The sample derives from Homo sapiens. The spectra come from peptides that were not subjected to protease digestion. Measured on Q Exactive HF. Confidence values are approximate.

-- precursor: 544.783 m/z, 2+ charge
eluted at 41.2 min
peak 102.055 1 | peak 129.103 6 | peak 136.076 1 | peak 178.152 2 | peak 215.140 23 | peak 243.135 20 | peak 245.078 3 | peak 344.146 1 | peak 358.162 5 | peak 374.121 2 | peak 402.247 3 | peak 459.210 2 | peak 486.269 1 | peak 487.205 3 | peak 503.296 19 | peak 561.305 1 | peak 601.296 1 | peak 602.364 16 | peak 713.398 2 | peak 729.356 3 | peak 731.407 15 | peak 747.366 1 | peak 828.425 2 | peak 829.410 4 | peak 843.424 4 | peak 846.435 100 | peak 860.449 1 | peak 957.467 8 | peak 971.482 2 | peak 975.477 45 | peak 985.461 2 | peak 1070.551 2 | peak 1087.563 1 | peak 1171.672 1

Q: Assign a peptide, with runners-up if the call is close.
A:
1. IEDEVTRQV, high, 90%

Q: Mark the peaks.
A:
imm E: 102.055
a2: 215.140
b2: 243.135
int. ED: 245.078
int. DEV: 344.146
b3: 358.162
int. EDE: 374.121
y3: 402.247
a4: 459.210
y4-NH3: 486.269
b4: 487.205
y4: 503.296
y5: 602.364
y6-H2O: 713.398
y6: 731.407
y7-H2O: 828.425
y7-NH3: 829.410
b7: 843.424
y7: 846.435
y8-H2O: 957.467
b8: 971.482
y8: 975.477

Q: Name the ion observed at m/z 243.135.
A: It is b2 at m/z 243.135: the first 2 residues (IE), charge 1+.

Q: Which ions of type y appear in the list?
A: y3, y4, y5, y6, y7 and y8.